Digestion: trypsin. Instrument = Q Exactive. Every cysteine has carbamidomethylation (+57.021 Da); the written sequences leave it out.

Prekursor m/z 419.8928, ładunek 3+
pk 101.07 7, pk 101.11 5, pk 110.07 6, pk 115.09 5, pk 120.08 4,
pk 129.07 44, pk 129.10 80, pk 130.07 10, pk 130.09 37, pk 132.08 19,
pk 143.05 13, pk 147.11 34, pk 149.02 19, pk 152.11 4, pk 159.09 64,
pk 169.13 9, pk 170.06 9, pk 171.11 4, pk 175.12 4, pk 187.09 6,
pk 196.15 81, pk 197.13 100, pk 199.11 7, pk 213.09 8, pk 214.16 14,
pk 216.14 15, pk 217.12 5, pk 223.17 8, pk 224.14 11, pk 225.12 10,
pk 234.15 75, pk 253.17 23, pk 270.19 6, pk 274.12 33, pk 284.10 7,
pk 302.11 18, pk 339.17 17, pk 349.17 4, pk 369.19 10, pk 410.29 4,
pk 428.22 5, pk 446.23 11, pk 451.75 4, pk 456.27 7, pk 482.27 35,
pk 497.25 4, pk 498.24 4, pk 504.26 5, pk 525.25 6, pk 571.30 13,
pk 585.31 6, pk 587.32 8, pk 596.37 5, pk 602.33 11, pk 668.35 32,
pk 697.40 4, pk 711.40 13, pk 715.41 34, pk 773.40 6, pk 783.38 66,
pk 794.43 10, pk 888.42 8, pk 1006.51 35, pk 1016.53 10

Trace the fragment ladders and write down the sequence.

Precursor m/z = 419.8928, charge = 3+, neutral mass = 1256.657 Da.

y series, C-terminal end first, starting from the mass of water plus a proton (19.018):
y1 147.11: +128.09 = K
y2 234.15: +87.04 = S
y3 349.17: +115.02 = D
y4 446.23: +97.06 = P
y5 602.33: +156.10 = R
y6 715.41: +113.08 = L/I
y8 1016.53: +301.12 = a gap, perhaps D + W
Interval from the last y ion to the full peptide (MH+): 241.13 = a gap, perhaps L/I + Q

Sequence with mass gaps: [241.13 Da][301.12 Da]LRPDSK. Any L could be I.

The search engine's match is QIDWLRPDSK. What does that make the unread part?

Gap 241.13 -> QI (241.143)
Gap 301.12 -> DW (301.106)
Its calculated mass is 1256.651 Da, and the precursor gives 1256.657.

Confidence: 99%
Peaks accounted for:
- y1-H2O, 129.10
- y2, 234.15
- imm(W), 159.09
- y1-NH3, 130.09
- LRPD internal, 482.27
- b8-H2O, 1006.51
- y1, 147.11
- y6, 715.41
- b3-H2O, 339.17
- y2-H2O, 216.14
- a2, 214.16
- DWLR internal, 571.30
- y4, 446.23
- b2-H2O, 224.14
- y5, 602.33
- RPD internal, 369.19
- y8, 1016.53
- b6-H2O, 794.43
- b2-NH3, 225.12
- WLR internal, 456.27
- a1, 101.07
- y5-NH3, 585.31
- b4-H2O, 525.25
- imm(K), 101.11
- y2-NH3, 217.12
- y4-H2O, 428.22
- y3, 349.17
- y6-H2O, 697.40